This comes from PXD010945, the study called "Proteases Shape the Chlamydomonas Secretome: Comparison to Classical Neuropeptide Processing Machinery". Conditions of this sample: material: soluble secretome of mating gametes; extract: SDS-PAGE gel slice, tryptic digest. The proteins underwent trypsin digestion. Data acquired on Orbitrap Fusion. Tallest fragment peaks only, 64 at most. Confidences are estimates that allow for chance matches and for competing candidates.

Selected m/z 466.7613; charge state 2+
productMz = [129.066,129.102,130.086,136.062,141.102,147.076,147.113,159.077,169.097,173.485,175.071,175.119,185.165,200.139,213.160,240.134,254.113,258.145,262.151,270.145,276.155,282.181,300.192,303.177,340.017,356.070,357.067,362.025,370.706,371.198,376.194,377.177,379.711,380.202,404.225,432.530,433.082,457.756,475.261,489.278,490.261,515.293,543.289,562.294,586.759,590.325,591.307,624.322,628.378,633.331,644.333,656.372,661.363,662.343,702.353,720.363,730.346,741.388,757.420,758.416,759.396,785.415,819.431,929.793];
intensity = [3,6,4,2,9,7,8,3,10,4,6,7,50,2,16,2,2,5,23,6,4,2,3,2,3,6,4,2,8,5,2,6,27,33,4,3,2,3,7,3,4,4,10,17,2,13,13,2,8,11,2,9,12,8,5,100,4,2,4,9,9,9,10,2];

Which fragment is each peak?
int GA	129.066
int SA	159.077
y(1)	175.119
a(2)	185.165
b(2)	213.160
int VSA-H2O	240.134
int VSA	258.145
b(3)-H2O	282.181
b(3)	300.192
y(3)	303.177
y(4)	404.225
precursor-H2O++	457.756
y(5)	475.261
y(6)	562.294
y(7)	633.331
y(8)-H2O	702.353
y(8)	720.363
y(9)	819.431

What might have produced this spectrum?
IVSASATGAR (99%)

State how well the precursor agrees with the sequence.
Calculation gives m/z 466.7616, hence an error of -0.7 ppm.